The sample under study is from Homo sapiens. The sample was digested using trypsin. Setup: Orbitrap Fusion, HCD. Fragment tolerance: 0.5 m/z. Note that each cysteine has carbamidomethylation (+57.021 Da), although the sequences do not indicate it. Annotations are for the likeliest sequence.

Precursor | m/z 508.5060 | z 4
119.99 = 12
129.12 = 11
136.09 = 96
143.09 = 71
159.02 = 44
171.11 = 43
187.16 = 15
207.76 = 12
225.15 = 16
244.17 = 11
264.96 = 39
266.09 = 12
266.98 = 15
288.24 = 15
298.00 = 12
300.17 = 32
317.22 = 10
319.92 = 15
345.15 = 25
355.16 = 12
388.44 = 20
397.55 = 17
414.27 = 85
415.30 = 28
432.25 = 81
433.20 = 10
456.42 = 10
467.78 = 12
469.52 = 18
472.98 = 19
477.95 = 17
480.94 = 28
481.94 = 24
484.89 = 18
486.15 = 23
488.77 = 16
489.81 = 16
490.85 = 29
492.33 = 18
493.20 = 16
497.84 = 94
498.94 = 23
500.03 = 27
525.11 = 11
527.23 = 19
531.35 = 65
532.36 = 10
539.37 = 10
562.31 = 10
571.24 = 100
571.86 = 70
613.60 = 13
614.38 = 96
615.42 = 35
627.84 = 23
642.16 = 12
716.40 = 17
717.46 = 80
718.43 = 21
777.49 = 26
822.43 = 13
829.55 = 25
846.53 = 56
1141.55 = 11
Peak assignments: 119.99 [imm(F)]; 129.12 [y1-18]; 136.09 [imm(Y)]; 159.02 [y3^2+]; 207.76 [y4^2+]; 225.15 [b2]; 317.22 [y3]; 319.92 [b5^2+]; 355.16 [b6^2+]; 414.27 [y4]; 415.30 [y4 13C]; 469.52 [b8^2+]; 488.77 [b9-18^2+]; 497.84 [b9^2+]; 527.23 [y5]; 562.31 [b10-18^2+]; 571.24 [b10^2+]; 614.38 [y6]; 615.42 [y6 13C]; 627.84 [b11^2+]; 777.49 [y7]; 822.43 [b7]; 1141.55 [b10]
Interpretation: SHEFHAIN[Deamidated]GM[Oxidation]IYSLPGLK (95%)
Modified residues: deamidation on N8 and oxidation on M10 | Chemical formula: C92H139N23O27S | Monoisotopic mass: 2029.9931 Da | Explained intensity: 43% | Bond coverage: 12 of 17 | Taxon: Homo sapiens | Measured neutral mass: 2029.995 Da